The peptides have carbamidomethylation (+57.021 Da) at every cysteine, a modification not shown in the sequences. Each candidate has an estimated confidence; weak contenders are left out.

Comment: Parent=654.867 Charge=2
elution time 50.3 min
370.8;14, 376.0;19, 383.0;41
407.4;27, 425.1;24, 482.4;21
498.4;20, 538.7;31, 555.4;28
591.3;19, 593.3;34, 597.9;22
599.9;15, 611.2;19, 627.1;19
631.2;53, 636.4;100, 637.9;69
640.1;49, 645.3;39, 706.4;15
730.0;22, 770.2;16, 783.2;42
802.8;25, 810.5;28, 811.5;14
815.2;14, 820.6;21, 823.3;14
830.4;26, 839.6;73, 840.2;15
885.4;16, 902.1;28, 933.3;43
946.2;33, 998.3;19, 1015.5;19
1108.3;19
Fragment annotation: b3 (376.0); y3 (407.4); y5 (591.3); y6 (706.4); y7 (820.6); b8-NH3 (885.4); y8 (933.3); b9-NH3 (998.3); b9 (1015.5)
Putative IDs:
1) DLFLNDAIIFK: very strong
Modified residues: none
Backbone bonds with an ion: 6 of 10
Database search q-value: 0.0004
Protein: Galactose mutarotase-like enzyme (C8U37_10823, A0A2T5IKV4)
Residues whose order the peaks leave open: D1-F3, A7-I8, F10-K11

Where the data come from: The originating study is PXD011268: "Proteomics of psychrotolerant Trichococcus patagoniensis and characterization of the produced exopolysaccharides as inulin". Origin (species): Trichococcus patagoniensis. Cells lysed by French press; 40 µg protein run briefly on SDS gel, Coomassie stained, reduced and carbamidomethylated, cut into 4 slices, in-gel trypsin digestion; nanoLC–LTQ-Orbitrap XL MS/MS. Experimental condition: strain: DSM 18806T; material: cells; treatment: growth at 0 °C; extract: French press lysate, in-gel tryptic digest; fraction: gel slice c. The proteins were cleaved with trypsin. Fragmentation was done with CID. Expect fragment mass errors of up to 0.5 m/z.